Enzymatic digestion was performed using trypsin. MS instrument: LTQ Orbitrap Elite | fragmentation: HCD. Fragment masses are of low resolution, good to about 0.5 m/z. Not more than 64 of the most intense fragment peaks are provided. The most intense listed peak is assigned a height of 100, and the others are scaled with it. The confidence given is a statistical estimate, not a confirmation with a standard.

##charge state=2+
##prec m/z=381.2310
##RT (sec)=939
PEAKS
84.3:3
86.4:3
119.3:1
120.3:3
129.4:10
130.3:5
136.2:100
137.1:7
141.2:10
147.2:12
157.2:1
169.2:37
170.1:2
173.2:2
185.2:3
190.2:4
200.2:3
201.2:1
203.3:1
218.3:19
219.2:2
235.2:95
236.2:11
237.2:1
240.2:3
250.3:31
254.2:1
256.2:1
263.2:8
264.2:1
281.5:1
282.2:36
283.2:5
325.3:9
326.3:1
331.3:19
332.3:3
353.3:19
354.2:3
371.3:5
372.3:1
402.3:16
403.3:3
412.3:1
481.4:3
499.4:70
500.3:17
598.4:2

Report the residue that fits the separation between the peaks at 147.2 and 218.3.
The peaks are 71.1 apart, matching alanine (A) with residue mass 71.0.

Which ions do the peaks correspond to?
y1 147.2, y2-H2O 200.2, y2 218.3, a2 235.2, y5^2 250.3, b2 263.2, y3 331.3, y4 402.3, y5-H2O 481.4, y5 499.4, y5 13C 500.3, y6 598.4

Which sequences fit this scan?
- YVPALAK (99%)

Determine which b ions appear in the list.
b2.

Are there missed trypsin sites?
Zero.

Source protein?
Phospho-2-dehydro-3-deoxyheptonate aldolase (Ccel_2071, B8I3Y3, Ruminiclostridium cellulolyticum), residues 279 to 285.

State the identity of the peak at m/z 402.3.
The signal at m/z 402.3 is annotated y4: the last 4 residues (ALAK), charge 1+.